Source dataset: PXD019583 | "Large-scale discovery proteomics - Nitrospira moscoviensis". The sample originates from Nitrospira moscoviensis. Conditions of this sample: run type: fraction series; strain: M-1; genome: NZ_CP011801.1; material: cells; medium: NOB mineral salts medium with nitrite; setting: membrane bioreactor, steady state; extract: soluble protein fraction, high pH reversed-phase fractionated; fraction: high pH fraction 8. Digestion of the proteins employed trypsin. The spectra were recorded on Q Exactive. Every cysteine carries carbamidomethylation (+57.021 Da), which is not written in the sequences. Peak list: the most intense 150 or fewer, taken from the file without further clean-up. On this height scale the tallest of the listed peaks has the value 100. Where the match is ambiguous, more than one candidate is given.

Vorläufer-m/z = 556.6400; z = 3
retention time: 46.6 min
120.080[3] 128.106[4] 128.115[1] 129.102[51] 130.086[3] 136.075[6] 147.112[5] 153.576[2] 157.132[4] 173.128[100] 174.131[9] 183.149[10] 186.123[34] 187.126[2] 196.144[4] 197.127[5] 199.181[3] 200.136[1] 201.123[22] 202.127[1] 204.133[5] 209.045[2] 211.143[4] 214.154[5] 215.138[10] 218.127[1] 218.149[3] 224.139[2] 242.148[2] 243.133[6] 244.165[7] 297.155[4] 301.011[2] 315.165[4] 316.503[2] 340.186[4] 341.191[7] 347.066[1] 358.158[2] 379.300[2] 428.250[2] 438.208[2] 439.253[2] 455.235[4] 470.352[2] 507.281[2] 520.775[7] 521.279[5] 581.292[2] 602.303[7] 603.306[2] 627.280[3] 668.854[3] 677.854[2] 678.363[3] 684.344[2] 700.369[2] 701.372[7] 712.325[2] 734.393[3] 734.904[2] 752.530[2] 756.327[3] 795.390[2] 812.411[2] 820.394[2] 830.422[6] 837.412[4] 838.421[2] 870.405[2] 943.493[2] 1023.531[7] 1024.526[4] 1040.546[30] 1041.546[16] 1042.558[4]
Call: SILEGKPIEVFNHGK, 0.99
Molecular formula: C76H122N20O22; Theoretical neutral mass: 1666.9043 Da; Precursor mass error: -3.6 ppm; Cleavages seen: 11 of 14; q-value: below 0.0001; Observed mass: 1666.898 Da
Fragment annotation:
147.11	y1 +K
204.13	y2 +G
341.19	y3 +H
455.24	y4 +N
602.30	y5 +F
701.37	y6 +V
830.42	y7 +E
943.49	y8 +I
1040.55	y9 +P
520.78	y9^2+
677.85	y12^2+ +EGK
734.39	y13^2+ +L
201.12	b2 +SI
129.10	y1-18
130.09	y1-17
186.12	y2-18
438.21	y4-17
684.34	y6-17
812.41	y7-18
1023.53	y9-17
668.85	y12-18^2+
173.13	a2
183.15	internal PI-28
211.14	internal PI
215.14	internal LE-28
243.13	internal LE
297.16	internal EGK-18
315.17	internal EGK
340.19	internal PIE
428.25	internal LEGK
439.25	internal PIEV
120.08	imm. F
174.13	a2 iso1
187.13	y2-18 iso1
202.13	b2 iso1
521.28	y9^2+ iso1
603.31	y5 iso1
1024.53	y9-17 iso1
1041.55	y9 iso1
1042.56	y9 iso2